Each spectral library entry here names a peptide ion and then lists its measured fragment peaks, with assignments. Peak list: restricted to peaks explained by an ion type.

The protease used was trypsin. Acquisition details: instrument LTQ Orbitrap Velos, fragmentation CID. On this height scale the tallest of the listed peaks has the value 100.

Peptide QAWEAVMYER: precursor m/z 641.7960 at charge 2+
<peaks>
182.092 : 2 b2-H2O
304.161 : 14 y2
316.129 : 5 internal WE
368.172 : 5 b3-H2O
369.153 : 14 b3-NH3
386.182 : 6 b3
387.162 : 8 internal AWE
467.224 : 51 y3
497.214 : 17 b4-H2O
498.197 : 12 b4-NH3
515.224 : 5 b4
542.250 : 11 y8++
568.249 : 9 b5-H2O
569.234 : 41 b5-NH3
586.261 : 5 b5
598.263 : 100 y4
632.791 : 82 p-H2O++
667.318 : 10 b6-H2O
668.302 : 39 b6-NH3
685.330 : 8 b6
697.331 : 43 y5
768.369 : 45 y6
798.354 : 5 b7-H2O
799.338 : 15 b7-NH3
816.367 : 6 b7
897.410 : 24 y7
962.410 : 6 b8-NH3
979.429 : 2 b8
1083.492 : 48 y8
1090.460 : 5 b9-H2O
1108.481 : 2 b9
</peaks>
Posterior probability: 0.99

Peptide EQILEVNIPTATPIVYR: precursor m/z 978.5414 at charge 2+
<peaks>
338.182 : 2 y2
353.181 : 1 b3-H2O
437.248 : 1 y3
466.265 : 2 b4-H2O
595.307 : 3 b5-H2O
613.317 : 3 b5
647.386 : 18 y5
694.375 : 3 b6-H2O
712.387 : 7 b6
748.433 : 14 y6
808.420 : 2 b7-H2O
809.405 : 3 b7-NH3
819.473 : 2 y7
826.427 : 5 b7
849.992 : 2 y15++
911.512 : 1 a8
921.503 : 20 b8-H2O
922.495 : 19 b8-NH3
939.512 : 53 b8
999.559 : 3 y9-H2O
1017.571 : 100 y9
1208.653 : 6 b11
1244.698 : 13 y11
1309.698 : 8 b12
1343.767 : 7 y12
1472.803 : 3 y13
1519.847 : 1 b14
1585.879 : 1 y14
1618.900 : 2 b15
</peaks>
Posterior probability: 0.99

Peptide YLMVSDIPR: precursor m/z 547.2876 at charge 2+
<peaks>
175.119 : 2 y1
249.159 : 54 a2
272.171 : 32 y2
277.154 : 51 b2
385.255 : 10 y3
408.194 : 27 b3
409.218 : 12 y7++
479.268 : 12 a4
500.282 : 16 y4
507.263 : 38 b4
576.283 : 2 b5-H2O
587.313 : 73 y5
594.294 : 8 b5
686.381 : 48 y6
709.315 : 6 b6
804.395 : 2 b7-H2O
817.421 : 100 y7
822.405 : 24 b7
930.514 : 2 y8
</peaks>
Posterior probability: 0.99

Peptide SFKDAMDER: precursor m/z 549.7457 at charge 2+
<peaks>
175.118 : 5 y1
207.112 : 6 a2
235.106 : 1 b2
286.150 : 4 y2-H2O
287.133 : 2 y2-NH3
304.161 : 100 y2
363.201 : 3 b3
419.187 : 3 y3
424.185 : 2 y7-NH3++
432.696 : 45 y7++
460.218 : 2 b4-H2O
478.228 : 10 b4
506.230 : 3 y8++
531.252 : 2 b5-H2O
540.737 : 1 p-H2O++
621.264 : 16 y5
680.304 : 3 b6
736.291 : 35 y6
777.324 : 4 b7-H2O
795.332 : 77 b7
864.385 : 9 y7
924.372 : 2 b8
</peaks>
Posterior probability: 0.99